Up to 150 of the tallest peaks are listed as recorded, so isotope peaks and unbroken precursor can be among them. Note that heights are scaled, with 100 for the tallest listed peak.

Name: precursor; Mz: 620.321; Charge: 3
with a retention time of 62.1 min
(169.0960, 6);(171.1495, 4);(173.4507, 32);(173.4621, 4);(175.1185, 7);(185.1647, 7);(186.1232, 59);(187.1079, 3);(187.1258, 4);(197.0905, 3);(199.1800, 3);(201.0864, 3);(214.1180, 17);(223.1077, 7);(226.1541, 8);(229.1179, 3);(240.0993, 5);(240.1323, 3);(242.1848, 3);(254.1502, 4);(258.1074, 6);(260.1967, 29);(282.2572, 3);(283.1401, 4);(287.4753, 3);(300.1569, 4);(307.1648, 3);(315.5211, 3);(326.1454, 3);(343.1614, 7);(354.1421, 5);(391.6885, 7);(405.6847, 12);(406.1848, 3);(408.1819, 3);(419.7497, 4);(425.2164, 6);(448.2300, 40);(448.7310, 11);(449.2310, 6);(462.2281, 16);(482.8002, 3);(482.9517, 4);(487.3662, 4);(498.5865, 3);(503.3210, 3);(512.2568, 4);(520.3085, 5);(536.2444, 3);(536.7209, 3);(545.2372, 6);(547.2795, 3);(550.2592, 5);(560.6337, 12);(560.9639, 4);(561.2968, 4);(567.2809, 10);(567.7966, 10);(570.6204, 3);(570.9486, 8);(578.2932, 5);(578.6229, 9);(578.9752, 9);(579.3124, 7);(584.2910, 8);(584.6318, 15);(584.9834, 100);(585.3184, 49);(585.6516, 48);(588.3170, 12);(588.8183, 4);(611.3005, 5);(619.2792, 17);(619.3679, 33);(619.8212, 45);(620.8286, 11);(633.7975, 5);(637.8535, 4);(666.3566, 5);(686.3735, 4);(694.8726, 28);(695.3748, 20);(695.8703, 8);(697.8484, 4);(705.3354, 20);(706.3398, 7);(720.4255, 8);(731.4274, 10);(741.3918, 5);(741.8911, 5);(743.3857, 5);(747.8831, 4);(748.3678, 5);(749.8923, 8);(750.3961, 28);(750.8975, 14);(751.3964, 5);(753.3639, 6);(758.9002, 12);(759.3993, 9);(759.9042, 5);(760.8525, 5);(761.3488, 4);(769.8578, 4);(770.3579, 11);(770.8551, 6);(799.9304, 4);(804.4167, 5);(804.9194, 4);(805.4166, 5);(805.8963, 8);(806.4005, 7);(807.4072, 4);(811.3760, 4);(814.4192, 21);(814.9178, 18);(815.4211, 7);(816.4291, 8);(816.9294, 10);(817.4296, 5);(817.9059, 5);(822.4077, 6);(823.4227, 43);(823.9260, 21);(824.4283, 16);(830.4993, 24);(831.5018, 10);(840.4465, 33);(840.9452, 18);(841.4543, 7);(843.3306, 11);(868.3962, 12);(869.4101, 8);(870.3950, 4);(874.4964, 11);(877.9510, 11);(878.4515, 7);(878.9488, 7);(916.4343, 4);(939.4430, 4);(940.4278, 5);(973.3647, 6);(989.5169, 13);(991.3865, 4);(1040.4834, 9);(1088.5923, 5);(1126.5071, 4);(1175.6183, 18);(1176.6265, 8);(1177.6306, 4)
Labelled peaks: {"260.1967": "y2", "503.3210": "y4", "874.4964": "y8", "989.5169": "y9", "1088.5923": "y10", "1175.6183": "y11", "588.3170": "y11^2", "637.8535": "y12^2", "666.3566": "y13^2", "694.8726": "y14^2", "758.9002": "y15^2", "823.4227": "y16^2", "214.1180": "b2", "343.1614": "b3", "242.1848": "y2-18", "749.8923": "y15-18^2", "750.3961": "y15-17^2", "814.4192": "y16-18^2", "197.0905": "b2-17", "186.1232": "a2", "187.1258": "a2 iso1", "588.8183": "y11^2 iso1", "695.3748": "y14^2 iso1", "695.8703": "y14^2 iso2", "750.8975": "y15-17^2 iso1", "751.3964": "y15-17^2 iso2", "759.3993": "y15^2 iso1", "759.9042": "y15^2 iso2", "814.9178": "y16-18^2 iso1", "815.4211": "y16-18^2 iso2", "823.9260": "y16^2 iso1", "824.4283": "y16^2 iso2", "1176.6265": "y11 iso1", "1177.6306": "y11 iso2"}
Rank 1: NVEQGGVSVDGSQVKDIK 99%
Elemental formula: C77H131N23O30 | Theoretical neutral mass: 1857.9432 Da | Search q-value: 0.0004 | Protein: Tyrosine--tRNA ligase (tyrS, A0ABV1D8X3) | Location: 363-380 | Taxon: Enterocloster hominis | Neutral mass: 1857.941 Da | Stretches of unproven order: N1-V2, G11-V14, K15-D16, I17-K18

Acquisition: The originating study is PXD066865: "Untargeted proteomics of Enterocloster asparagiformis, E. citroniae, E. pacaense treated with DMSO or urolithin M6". The sample was digested using trypsin. Data acquired on Orbitrap Fusion.